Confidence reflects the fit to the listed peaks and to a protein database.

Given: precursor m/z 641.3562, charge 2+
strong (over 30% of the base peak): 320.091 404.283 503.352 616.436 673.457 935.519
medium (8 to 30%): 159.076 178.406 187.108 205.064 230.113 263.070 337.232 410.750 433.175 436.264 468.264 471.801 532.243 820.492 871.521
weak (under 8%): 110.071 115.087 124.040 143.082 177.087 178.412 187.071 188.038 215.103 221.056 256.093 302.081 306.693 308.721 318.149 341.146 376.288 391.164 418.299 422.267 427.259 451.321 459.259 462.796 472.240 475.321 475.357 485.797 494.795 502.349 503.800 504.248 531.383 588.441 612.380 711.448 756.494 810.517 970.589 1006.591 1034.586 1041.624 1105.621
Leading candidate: [TMTpro]-VVIGM[Oxidation]DVAAS
Confidence: confident, 99%
Modified residues: a TMTpro tag on the N-terminus and oxidation on M5
Monoisotopic mass: 1280.6971 Da
Intensity explained: 74%
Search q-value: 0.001
Neutral mass: 1280.698 Da
Specificity: one end was not made by the enzyme
Peak labels: internal-AA-CO 115.087, internal-AA 143.082, y(2)-H2O 159.076, y(2) 177.087, internal-DV-CO 187.108, internal-GM[Oxidation] 205.064, internal-DV 215.103, y(3)-H2O 230.113, internal-M[Oxidation]D 263.070, internal-IGM[Oxidation] 318.149, internal-GM[Oxidation]D 320.091, a(1) 376.288, b(1) 404.283, internal-IGM[Oxidation]D 433.175, a(2) 475.357, b(2) 503.352, a(3) 588.441, b(3) 616.436, b(4) 673.457, b(5)-CH4SO 756.494, b(5) 820.492, b(6)-CH4SO 871.521, b(6) 935.519, b(7)-CH4SO 970.589, a(7) 1006.591, b(7) 1034.586, b(8)-CH4SO 1041.624, b(8) 1105.621

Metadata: Origin (species): Homo sapiens. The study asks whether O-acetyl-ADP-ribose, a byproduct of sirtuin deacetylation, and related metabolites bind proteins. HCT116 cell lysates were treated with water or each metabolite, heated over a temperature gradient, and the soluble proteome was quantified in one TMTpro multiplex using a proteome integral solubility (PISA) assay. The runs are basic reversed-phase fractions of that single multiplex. Conditions of this sample: strain: HCT116; material: cell lysate; extract: soluble fraction after 48-58 °C heat gradient; multiplexed treatments: water control, O-acetyl-ADP-ribose, ADP-ribose, nicotinamide, NAD, AMP (1 mM each). The protein sample was treated with trypsin for digestion. MS2 spectra: HCD, acquired on Orbitrap Fusion Lumos.